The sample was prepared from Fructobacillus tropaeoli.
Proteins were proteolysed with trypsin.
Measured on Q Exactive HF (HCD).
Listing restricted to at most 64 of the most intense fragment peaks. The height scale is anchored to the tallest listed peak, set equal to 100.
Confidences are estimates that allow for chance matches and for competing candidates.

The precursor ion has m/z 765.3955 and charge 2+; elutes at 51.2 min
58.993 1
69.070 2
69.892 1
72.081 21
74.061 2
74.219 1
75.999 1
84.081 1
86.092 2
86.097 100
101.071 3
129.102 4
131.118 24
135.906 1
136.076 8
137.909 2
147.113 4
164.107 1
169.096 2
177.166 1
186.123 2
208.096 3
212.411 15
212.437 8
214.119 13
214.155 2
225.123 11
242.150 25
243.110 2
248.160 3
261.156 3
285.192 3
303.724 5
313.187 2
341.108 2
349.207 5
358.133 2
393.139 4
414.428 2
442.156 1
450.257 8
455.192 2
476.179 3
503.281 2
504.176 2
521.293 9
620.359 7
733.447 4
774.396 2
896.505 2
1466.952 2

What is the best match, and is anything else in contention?
IQNDYYLVATTTK, 99%

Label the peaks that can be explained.
  147.113 y1
  248.160 y2
  349.207 y3
  450.257 y4
  521.293 y5
  620.359 y6
  733.447 y7
  896.505 y8
  242.150 b2
  129.102 y1-H2O
  503.281 y5-H2O
  225.123 b2-NH3
  214.155 a2
  243.110 internal QN
  358.133 internal QND
  393.139 internal NDY
  72.081 Imm-V
  74.061 Imm-T
  84.081 Imm-K-NH3
  86.097 Imm-L/I
  101.071 Imm-Q
  136.076 Imm-Y

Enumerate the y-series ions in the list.
y1, y2, y3, y4, y5, y6, y7 and y8.

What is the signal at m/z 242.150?
m/z: 242.150 | Ion: b2 | Description: the first 2 residues (IQ), charge 1+